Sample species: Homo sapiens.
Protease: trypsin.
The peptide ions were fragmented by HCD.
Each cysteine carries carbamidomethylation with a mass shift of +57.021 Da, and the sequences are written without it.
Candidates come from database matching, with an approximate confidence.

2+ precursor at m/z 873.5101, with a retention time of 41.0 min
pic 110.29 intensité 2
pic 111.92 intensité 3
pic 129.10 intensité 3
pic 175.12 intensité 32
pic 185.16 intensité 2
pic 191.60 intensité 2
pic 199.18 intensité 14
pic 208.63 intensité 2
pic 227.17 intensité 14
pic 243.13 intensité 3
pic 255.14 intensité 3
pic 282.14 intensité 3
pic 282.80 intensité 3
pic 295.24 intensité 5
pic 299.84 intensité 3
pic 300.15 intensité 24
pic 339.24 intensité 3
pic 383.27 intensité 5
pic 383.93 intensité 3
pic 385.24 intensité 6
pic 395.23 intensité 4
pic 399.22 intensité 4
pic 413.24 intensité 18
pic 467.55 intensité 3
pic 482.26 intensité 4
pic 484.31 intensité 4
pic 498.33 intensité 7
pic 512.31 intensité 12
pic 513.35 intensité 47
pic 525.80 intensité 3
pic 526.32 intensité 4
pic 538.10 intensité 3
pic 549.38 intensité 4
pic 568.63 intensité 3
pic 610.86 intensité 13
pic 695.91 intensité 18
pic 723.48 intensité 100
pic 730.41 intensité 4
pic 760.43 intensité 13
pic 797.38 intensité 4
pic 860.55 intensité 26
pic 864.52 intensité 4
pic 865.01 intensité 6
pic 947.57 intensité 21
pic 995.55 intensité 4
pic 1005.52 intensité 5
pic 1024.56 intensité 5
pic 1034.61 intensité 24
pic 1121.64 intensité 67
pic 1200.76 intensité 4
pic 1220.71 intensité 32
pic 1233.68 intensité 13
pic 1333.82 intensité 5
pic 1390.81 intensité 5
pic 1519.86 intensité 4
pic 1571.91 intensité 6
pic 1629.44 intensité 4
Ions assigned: 175.12: y1, 199.18: a2, 227.17: b2, 243.13: internal-LE, 282.14: internal-LEG-H2O, 300.15: internal-LEG, 339.24: internal-PLK, 385.24: a4, 395.23: b4-H2O, 399.22: internal-EGLV, 413.24: b4, 498.33: a5, 513.35: y4, 526.32: b5, 549.38: internal-PLPLK, 610.86: y11^2+, 695.91: y13^2+, 723.48: y6, 760.43: y14^2+, 860.55: y7, 865.01: p-NH3^2+, 947.57: y8, 1034.61: y9, 1121.64: y10, 1220.71: y11, 1233.68: b12, 1390.81: y13, 1519.86: y14, 1571.91: b15
What it could be: {"ILEGLVSSSHPLPLKR": "secure"}
Formula: C79H136N22O22
Calculated monoisotopic mass: 1745.0200 Da
Cleavages seen: 11 of 15
Measured neutral mass: 1745.006 Da